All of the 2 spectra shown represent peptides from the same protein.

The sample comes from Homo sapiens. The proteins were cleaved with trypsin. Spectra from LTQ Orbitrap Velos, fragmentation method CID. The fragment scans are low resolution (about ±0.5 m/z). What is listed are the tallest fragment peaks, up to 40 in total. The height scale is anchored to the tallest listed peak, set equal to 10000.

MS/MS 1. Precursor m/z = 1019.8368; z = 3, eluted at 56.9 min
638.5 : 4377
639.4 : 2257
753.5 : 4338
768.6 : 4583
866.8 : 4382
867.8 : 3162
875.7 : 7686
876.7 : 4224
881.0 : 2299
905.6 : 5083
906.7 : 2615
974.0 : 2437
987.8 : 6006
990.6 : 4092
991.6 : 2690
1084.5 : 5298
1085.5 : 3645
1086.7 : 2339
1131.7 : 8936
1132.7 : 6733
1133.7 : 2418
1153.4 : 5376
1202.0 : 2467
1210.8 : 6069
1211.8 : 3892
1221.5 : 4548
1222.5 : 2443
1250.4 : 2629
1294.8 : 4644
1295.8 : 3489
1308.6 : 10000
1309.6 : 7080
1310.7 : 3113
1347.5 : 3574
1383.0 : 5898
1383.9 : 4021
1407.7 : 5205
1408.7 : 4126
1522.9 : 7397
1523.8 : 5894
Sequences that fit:
#1 AFSDRNTLIIYLDKVSHSEDDC[+57.0215]LAFK [confident, 99%]
Explained peaks:
638.5 : 4377 [y5+]
639.4 : 2257 [y5+ M+1]
753.5 : 4338 [y6+]
768.6 : 4583 [y13++]
866.8 : 4382 [?]
867.8 : 3162 [?]
875.7 : 7686 [b15++]
876.7 : 4224 [?]
881.0 : 2299 [?]
905.6 : 5083 [b8+]
906.7 : 2615 [b8+ M+1]
974.0 : 2437 [?]
987.8 : 6006 [b17++]
990.6 : 4092 [?]
991.6 : 2690 [?]
1084.5 : 5298 [y9+]
1085.5 : 3645 [y9+ M+1]
1086.7 : 2339 [?]
1131.7 : 8936 [b10+]
1132.7 : 6733 [b10+ M+1]
1133.7 : 2418 [?]
1153.4 : 5376 [b20++]
1202.0 : 2467 [b21-H2O++]
1210.8 : 6069 [b21++]
1211.8 : 3892 [?]
1221.5 : 4548 [y10+]
1222.5 : 2443 [y10+ M+1]
1250.4 : 2629 [?]
1294.8 : 4644 [b11+]
1295.8 : 3489 [b11+ M+1]
1308.6 : 10000 [y11+]
1309.6 : 7080 [y11+ M+1]
1310.7 : 3113 [?]
1347.5 : 3574 [b23++]
1383.0 : 5898 [b24++]
1383.9 : 4021 [?]
1407.7 : 5205 [y12+]
1408.7 : 4126 [y12+ M+1]
1522.9 : 7397 [b13+]
1523.8 : 5894 [b13+ M+1]

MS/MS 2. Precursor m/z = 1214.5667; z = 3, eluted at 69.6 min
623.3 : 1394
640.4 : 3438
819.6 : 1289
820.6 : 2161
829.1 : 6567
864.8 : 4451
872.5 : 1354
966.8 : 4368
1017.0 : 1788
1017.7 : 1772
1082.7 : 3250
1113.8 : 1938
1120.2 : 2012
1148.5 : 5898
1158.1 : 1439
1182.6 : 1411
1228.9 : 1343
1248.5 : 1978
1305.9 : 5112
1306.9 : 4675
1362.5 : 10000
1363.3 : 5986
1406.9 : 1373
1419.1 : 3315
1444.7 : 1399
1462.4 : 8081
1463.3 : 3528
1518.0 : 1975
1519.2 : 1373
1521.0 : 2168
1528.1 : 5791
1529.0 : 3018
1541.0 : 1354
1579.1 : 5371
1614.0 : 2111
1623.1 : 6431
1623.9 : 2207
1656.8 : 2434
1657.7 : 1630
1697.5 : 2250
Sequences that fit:
#1 GDQDATMSILDISMMTGFAPDTDDLKQLANGVDR [confident, 99%]
Explained peaks:
623.3 : 1394 [?]
640.4 : 3438 [?]
819.6 : 1289 [?]
820.6 : 2161 [?]
829.1 : 6567 [y15++]
864.8 : 4451 [?]
872.5 : 1354 [y8+]
966.8 : 4368 [y18++]
1017.0 : 1788 [y19++]
1017.7 : 1772 [?]
1082.7 : 3250 [y20++]
1113.8 : 1938 [y10+]
1120.2 : 2012 [?]
1148.5 : 5898 [y21++]
1158.1 : 1439 [?]
1182.6 : 1411 [y22-H2O++]
1228.9 : 1343 [y11+]
1248.5 : 1978 [y23++]
1305.9 : 5112 [y24++]
1306.9 : 4675 [?]
1362.5 : 10000 [y25++]
1363.3 : 5986 [?]
1406.9 : 1373 [?]
1419.1 : 3315 [y26++]
1444.7 : 1399 [y13+]
1462.4 : 8081 [y27++]
1463.3 : 3528 [?]
1518.0 : 1975 [?]
1519.2 : 1373 [?]
1521.0 : 2168 [?]
1528.1 : 5791 [y28++]
1529.0 : 3018 [?]
1541.0 : 1354 [?]
1579.1 : 5371 [?]
1614.0 : 2111 [y30++]
1623.1 : 6431 [?]
1623.9 : 2207 [?]
1656.8 : 2434 [y15+]
1657.7 : 1630 [y15+ M+1]
1697.5 : 2250 [?]

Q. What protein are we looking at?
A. Complement C3 (C3, P01024).